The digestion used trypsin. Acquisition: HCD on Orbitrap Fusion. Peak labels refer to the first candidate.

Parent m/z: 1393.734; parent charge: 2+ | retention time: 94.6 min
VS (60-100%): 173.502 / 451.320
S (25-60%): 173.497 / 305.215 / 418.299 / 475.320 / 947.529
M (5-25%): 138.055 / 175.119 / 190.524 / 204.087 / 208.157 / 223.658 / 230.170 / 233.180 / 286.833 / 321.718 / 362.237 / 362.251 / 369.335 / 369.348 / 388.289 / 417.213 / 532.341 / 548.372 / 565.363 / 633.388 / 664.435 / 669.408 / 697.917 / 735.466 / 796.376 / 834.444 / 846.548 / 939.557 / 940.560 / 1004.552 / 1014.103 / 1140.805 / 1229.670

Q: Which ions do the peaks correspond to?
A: 451.320 y1 +K[+304.2071] | 565.363 y2 +N | 735.466 y4 +GI | 939.557 y6 +GF | 362.237 b1 +[+304.2071]-G | 475.320 b2 +I | 532.341 b3 +G | 834.444 b6 +MGN | 947.529 b7 +L | 1004.552 b8 +G | 1229.670 b11 +PAG | 305.215 whole tag

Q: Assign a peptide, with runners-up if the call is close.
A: [+304.2071]-GIGMGNLGPAGMGMEGIGFGINK[+304.2071] [99%]

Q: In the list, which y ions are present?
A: y1, y2, y4 and y6.

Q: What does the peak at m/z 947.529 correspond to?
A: The identity of the m/z 947.529 peak is b7: the first 7 residues (GIGMGNL), charge 1+.

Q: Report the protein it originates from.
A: Heterogeneous nuclear ribonucleoprotein M (Hnrnpm, Q62826), residues 283 to 305.

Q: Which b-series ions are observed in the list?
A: b1, b2, b3, b6, b7, b8 and b11.